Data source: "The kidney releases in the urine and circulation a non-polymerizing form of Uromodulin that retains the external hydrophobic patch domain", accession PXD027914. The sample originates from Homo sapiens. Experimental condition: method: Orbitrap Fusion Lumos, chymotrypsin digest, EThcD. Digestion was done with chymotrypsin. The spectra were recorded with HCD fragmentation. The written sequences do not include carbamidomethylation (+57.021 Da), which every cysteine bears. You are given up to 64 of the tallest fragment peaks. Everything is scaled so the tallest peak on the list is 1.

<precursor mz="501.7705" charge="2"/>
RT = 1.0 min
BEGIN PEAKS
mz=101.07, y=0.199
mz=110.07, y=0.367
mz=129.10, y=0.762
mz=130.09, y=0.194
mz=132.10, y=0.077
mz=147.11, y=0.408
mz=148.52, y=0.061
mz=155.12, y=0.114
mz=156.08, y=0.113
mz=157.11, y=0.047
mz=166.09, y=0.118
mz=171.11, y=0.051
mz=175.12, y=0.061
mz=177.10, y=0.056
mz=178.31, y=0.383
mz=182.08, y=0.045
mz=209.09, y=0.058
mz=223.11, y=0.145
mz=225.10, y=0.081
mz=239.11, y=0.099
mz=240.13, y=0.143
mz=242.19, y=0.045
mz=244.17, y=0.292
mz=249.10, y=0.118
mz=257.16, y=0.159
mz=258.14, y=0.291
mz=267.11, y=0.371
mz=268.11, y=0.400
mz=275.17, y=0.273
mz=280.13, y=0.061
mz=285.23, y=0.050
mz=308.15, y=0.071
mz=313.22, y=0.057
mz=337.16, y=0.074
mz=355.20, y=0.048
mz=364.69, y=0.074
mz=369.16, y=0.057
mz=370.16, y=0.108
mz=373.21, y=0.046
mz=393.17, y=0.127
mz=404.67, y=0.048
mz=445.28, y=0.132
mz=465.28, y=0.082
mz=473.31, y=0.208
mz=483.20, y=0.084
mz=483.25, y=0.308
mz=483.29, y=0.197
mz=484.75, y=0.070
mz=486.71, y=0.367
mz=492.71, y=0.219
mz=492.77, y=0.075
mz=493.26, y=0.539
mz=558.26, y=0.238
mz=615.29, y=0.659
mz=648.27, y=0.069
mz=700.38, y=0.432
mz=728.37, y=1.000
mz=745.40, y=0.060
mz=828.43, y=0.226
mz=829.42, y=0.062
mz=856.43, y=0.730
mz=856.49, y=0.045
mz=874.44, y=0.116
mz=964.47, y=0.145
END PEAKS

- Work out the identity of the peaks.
  728.37 is b7 | 129.10 is y1-H2O | 856.43 is b8 | 615.29 is b6 | 493.26 is prec-NH3^2 | 700.38 is a7 | 147.11 is y1 | 258.14 is y2-NH3 | 275.17 is y2 | 558.26 is b5 | 828.43 is a8 | 101.07 is Imm-Q | 130.09 is y1-NH3 | 257.16 is y2-H2O | 445.28 is y4 | 492.77 is prec-H2O^2 | 364.69 is b7^2 | 308.15 is b6^2

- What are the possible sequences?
  RGNTEGLQK (high, 99%)

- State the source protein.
  Apolipoprotein A-IV (APOA4, P06727), residues 279 to 287.